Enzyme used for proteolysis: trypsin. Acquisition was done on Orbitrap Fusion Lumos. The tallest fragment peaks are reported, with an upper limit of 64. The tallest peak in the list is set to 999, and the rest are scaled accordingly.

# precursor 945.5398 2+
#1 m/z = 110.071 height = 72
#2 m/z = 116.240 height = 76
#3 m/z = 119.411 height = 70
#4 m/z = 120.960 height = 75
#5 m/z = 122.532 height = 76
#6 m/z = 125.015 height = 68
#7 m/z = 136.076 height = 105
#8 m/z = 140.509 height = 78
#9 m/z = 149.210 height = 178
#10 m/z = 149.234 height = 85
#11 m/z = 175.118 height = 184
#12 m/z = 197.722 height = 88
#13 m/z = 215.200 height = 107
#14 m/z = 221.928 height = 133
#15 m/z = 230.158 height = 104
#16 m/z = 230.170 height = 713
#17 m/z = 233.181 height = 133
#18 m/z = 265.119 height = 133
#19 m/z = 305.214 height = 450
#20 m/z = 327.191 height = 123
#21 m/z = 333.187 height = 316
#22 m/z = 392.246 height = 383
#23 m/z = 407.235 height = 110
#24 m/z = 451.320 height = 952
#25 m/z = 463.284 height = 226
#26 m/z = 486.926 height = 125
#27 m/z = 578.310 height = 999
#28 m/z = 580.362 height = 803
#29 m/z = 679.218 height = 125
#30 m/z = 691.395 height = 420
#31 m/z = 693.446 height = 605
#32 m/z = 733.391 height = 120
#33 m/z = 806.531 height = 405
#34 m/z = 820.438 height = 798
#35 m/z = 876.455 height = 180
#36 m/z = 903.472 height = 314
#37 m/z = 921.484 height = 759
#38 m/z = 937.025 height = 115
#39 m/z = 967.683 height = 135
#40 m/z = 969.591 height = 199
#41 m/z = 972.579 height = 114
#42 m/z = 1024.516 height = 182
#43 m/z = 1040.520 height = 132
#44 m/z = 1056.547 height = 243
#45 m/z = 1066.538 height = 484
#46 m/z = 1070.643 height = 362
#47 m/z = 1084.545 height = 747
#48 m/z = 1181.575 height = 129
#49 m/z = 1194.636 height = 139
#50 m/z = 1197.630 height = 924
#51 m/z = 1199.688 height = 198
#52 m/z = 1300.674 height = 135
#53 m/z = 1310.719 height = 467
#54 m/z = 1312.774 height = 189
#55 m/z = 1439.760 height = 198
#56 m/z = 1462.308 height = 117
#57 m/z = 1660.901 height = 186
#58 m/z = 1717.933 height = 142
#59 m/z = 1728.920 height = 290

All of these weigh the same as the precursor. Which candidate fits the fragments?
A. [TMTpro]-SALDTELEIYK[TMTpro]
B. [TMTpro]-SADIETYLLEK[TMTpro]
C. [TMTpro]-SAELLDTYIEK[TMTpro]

B
The counts of b and y ions that match are 8 for A, 18 for B and 8 for C.

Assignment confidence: 99%
Peak annotations:
| m/z | ion |
|---|---|
| 451.32 | y1 +K[TMTpro] |
| 580.36 | y2 +E |
| 693.45 | y3 +L |
| 806.53 | y4 +L |
| 969.59 | y5 +Y |
| 1070.64 | y6 +T |
| 1199.69 | y7 +E |
| 1312.77 | y8 +I |
| 392.25 | b1 +[TMTpro]-S |
| 463.28 | b2 +A |
| 578.31 | b3 +D |
| 691.40 | b4 +I |
| 820.44 | b5 +E |
| 921.48 | b6 +T |
| 1084.55 | b7 +Y |
| 1197.63 | b8 +L |
| 1310.72 | b9 +L |
| 1439.76 | b10 +E |
| 903.47 | b6-H2O |
| 1066.54 | b7-H2O |
| 1056.55 | a7 |
| 937.03 | precursor-NH3^2 |
| 265.12 | int(TY) |
| 136.08 | immonium Y |
| 305.21 | tag ion |